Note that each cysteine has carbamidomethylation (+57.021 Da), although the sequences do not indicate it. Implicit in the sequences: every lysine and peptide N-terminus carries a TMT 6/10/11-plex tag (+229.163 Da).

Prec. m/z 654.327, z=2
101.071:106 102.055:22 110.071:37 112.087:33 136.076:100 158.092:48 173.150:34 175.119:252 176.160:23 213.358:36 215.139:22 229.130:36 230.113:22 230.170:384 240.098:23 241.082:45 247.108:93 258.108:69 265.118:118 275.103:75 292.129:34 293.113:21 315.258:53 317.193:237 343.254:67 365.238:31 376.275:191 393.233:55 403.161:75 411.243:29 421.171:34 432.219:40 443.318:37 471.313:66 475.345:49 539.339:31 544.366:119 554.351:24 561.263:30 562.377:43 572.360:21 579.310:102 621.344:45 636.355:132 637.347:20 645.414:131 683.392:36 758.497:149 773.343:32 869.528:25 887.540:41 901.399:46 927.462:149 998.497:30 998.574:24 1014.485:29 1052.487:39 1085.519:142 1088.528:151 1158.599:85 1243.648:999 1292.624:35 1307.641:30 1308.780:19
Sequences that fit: {"LQM[Oxidation]EEDAAR": "almost certain, 99%"}
Modified residues: oxidation on M3
Calculated monoisotopic mass: 1306.6390 Da
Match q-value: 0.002
Organism: Homo sapiens
Marked peaks: imm Q 101.07, imm E 102.06, imm R-NH3 112.09, y1-NH3 158.09, y1 175.12, y2-NH3 229.13, intact tag 230.17, a1 315.26, y3 317.19, b1 343.25, y4 432.22, a2 443.32, b2 471.31, b3-CH4SO 554.35, y5 561.26, b4-CH4SO 683.39, y7-CH4SO 773.34, y8-CH4SO 901.40, b6-CH4SO 927.46, b7-CH4SO 998.50, precursor 1307.64

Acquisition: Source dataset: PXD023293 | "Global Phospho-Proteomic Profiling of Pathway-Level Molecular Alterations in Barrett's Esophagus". Sample: Homo sapiens. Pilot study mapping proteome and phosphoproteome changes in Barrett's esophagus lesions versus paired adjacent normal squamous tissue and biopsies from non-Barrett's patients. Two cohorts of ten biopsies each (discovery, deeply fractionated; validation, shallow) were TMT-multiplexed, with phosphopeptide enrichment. Conditions of this sample: material: esophageal biopsy; multiplexed: Barrett's esophagus, paired adjacent normal and non-Barrett's control biopsies. The protease used was trypsin. For these measurements the instrument was Q Exactive HF-X. Fragments with a clear isotope pattern were recalculated as singly charged ions.